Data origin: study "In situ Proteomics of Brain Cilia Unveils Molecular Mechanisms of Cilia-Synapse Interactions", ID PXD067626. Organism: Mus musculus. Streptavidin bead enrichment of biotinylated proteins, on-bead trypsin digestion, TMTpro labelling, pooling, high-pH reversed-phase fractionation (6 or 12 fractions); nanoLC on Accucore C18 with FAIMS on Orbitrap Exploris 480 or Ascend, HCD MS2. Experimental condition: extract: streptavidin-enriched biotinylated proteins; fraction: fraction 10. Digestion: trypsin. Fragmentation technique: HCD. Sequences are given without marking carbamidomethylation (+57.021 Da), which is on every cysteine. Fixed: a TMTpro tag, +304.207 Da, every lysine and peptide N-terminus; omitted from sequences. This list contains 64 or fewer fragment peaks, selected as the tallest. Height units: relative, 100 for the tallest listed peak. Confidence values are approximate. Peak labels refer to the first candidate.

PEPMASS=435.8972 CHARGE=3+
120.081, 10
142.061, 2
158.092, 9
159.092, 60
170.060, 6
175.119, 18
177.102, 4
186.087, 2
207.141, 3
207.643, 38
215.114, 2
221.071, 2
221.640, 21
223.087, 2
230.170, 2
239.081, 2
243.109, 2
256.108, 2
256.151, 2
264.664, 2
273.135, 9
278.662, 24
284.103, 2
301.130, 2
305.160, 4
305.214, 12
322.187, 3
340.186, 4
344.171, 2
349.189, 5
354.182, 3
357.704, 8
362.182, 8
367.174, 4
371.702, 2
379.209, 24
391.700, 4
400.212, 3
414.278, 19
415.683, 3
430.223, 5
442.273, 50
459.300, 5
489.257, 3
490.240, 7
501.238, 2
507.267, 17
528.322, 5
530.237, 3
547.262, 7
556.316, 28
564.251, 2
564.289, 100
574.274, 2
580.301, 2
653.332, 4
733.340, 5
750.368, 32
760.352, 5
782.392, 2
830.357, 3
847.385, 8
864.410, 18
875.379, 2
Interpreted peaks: 120.081 [immonium F]; 158.092 [y1-NH3]; 159.092 [immonium W]; 175.119 [y1]; 186.087 [int(GQ)]; 221.640 [b1++]; 243.109 [int(GQG)]; 273.135 [int(NW-CO)]; 278.662 [b2++]; 301.130 [int(NW)]; 305.160 [y2-NH3]; 305.214 [tag ion]; 322.187 [y2]; 362.182 [y3-NH3]; 367.174 [y6-NH3++]; 371.702 [b3++]; 379.209 [y3]; 391.700 [b4-NH3++]; 400.212 [b4++]; 414.278 [a1]; 430.223 [parent-NH3+++]; 442.273 [b1]; 489.257 [y4-H2O]; 490.240 [y4-NH3]; 507.267 [y4]; 528.322 [a2]; 547.262 [y5-NH3]; 556.316 [b2]; 564.289 [y5]; 733.340 [y6-NH3]; 750.368 [y6]; 782.392 [b4-NH3]; 847.385 [y7-NH3]; 864.410 [y7]
Suggested sequence: HNWGQGFR
Confidence: 99%
Modified residues: only the fixed ones; Elemental formula: C53[13C]7H85N17[15N]2O14; Theoretical neutral mass: 1304.6699 Da; Precursor mass error: -0.1 ppm; Share of listed intensity explained: 81%; Bond coverage: 7 of 7; Source protein: Derlin-1 (Derl1, Q99J56); Organism: Mus musculus